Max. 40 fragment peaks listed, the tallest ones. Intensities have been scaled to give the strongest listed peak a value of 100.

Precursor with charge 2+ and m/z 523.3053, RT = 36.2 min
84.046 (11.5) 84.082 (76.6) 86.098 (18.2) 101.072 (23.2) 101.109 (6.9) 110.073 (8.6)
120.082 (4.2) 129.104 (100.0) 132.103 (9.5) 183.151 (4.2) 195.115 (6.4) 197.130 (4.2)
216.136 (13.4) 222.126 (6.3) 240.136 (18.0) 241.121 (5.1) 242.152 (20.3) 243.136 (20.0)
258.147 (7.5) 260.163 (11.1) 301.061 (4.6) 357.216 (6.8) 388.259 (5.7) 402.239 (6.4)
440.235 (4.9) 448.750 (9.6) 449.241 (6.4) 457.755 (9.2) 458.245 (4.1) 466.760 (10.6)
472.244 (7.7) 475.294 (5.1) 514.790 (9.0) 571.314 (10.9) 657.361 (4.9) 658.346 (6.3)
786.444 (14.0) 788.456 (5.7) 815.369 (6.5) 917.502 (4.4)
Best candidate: KEVDVSKQL
Reliability: 99%
Mods: none | Calculated mass: 1044.5815 Da | Mass error: +13.9 ppm | Matched intensity: 63% | Backbone bonds with an ion: 8 of 8 | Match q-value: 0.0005 | From protein: Small kinetochore-associated protein (KNSTRN, Q9Y448) | Position in protein: 118-126 | Species: Homo sapiens | Order not fixed by the main ion series: none
Interpreted peaks:
  84.046 Imm-E-18
  84.082 Imm-K-17
  86.098 Imm-L/I
  101.072 Imm-Q
  101.109 a1
  132.103 y1
  240.136 b2-18
  241.121 b2-17
  242.152 y2-18
  243.136 y2-17
  258.147 b2
  260.163 y2
  357.216 b3
  388.259 y3
  448.750 b8-18^2+
  449.241 b8-17^2+
  457.755 b8^2+
  472.244 b4
  475.294 y4
  514.790 prec-17^2+
  571.314 b5
  658.346 b6
  786.444 b7
  788.456 y7
  917.502 y8

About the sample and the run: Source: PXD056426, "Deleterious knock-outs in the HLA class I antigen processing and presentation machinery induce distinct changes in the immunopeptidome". The sample under study is from Homo sapiens. Sample conditions: strain: HAP1; material: cultured cells; extract: HLA class I immunopeptides (W6/32 immunoprecipitation). These are peptides measured without any protease digest. Instrument and fragmentation method: Q Exactive HF, HCD.